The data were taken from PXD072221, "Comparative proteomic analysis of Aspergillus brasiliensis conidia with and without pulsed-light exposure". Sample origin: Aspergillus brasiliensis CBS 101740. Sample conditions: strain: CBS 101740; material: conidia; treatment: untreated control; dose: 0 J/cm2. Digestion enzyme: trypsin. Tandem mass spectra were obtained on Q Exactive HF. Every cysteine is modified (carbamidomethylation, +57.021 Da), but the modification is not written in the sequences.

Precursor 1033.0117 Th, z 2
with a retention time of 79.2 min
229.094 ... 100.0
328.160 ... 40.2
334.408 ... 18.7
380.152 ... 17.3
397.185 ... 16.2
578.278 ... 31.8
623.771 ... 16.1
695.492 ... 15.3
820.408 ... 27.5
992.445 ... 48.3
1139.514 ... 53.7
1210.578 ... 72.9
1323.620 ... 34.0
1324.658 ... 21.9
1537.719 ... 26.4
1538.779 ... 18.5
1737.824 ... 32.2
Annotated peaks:
578.278	y5
820.408	y7 +LE
992.445	y9 +GD
1139.514	y10 +F
1210.578	y11 +A
1323.620	y12 +I
1537.719	y14 +DV
1737.824	y16 +SI
229.094	b2 +NN
328.160	b3 +V
397.185	b4-H2O
Hits: {"NNVSIDVIAFGDLESDQTK": "99%"}
Calculated mass: 2064.0011 Da | Precursor error: +3.7 ppm | Bond coverage: 9 of 18 | Species: Aspergillus brasiliensis | Observed mass: 2064.009 Da | Order not shown by the fragments: S4-I5, D6-V7, G11-D12, L13-E14, S15-K19